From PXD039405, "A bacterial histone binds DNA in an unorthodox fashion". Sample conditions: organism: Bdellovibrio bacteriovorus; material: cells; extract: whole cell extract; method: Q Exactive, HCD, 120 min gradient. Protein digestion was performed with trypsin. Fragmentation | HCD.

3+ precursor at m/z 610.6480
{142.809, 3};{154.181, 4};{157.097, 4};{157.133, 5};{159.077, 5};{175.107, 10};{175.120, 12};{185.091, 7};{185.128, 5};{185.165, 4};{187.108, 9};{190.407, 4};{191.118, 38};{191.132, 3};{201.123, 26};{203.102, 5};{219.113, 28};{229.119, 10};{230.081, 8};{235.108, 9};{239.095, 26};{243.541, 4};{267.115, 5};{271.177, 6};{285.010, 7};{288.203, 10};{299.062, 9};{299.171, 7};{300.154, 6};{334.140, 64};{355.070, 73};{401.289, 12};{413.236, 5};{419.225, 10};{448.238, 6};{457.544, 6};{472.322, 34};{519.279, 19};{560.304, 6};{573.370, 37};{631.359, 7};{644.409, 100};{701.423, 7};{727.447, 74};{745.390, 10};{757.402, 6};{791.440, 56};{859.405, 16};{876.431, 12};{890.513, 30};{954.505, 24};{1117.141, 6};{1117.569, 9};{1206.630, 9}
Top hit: FADILANMYM(ox)ATAILR - 0.99
Modifications: oxidation on M10 | Molecular formula: C82H132N20O23S2 | Share of listed intensity explained: 70% | Taxon: Bdellovibrio bacteriovorus | Neutral mass: 1828.922 Da
Marked peaks: int. LA-28 (157.133), y1 (175.120), int. LA (185.128), a2 (191.118), int. DI-28 (201.123), b2 (219.113), int. DI (229.119), y2-17 (271.177), y2 (288.203), int. LAN (299.171), int. ADI (300.154), b3 (334.140), y3 (401.289), int. ADIL (413.236), y4 (472.322), b5 (560.304), y5 (573.370), y6 (644.409), y7-64 (727.447), b7 (745.390), y7 (791.440), b8-17 (859.405), b8 (876.431), y8-64 (890.513), y8 (954.505), y11-64 (1206.630)